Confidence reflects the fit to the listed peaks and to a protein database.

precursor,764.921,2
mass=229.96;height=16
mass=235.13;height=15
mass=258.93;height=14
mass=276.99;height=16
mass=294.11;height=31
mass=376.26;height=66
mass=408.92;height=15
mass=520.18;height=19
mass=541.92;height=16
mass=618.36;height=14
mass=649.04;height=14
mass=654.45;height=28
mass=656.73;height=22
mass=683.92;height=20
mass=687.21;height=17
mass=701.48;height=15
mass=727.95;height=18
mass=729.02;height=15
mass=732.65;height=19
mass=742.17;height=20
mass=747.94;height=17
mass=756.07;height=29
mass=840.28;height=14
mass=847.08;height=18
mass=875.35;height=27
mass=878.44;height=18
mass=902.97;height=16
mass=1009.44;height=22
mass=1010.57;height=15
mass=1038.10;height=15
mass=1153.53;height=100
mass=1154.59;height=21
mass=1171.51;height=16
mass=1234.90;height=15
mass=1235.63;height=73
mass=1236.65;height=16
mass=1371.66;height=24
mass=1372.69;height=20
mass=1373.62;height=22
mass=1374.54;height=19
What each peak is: 376.26 -> y1 +K(tmt) | 654.45 -> y3 +YD | 1009.44 -> y6 +LIE | 1235.63 -> y8 +PE | 618.36 -> y8++ | 294.11 -> b2 +HR | 520.18 -> b4 +PE | 875.35 -> b7 +LIE | 1153.53 -> b9 +YD | 878.44 -> y5-H2O | 1373.62 -> y9-H2O | 276.99 -> b2-NH3 | 756.07 -> precursor-H2O++ | 1010.57 -> y6 iso1 | 1154.59 -> b9 iso1 | 1236.65 -> y8 iso1 | 1374.54 -> y9-H2O iso1
Leading candidate: HRPELIEYDK(tmt)
ID confidence: strong, 95%
Intensity explained: 58%; Backbone bonds with an ion: 4 of 9; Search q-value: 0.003; Protein: Alpha-actinin-4 (ACTN4, O43707); Taxon: Homo sapiens; Neutral mass: 1527.827 Da; Order taken from the database: H1-R2, P3-E4, L5-E7, Y8-D9

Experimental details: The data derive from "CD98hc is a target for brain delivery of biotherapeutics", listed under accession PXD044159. Sampled organism(s): Homo sapiens. Protein cleavage by trypsin. For these measurements the instrument was Orbitrap Fusion and fragmentation was done by CID. Fragment masses are of low resolution, good to about 0.5 m/z.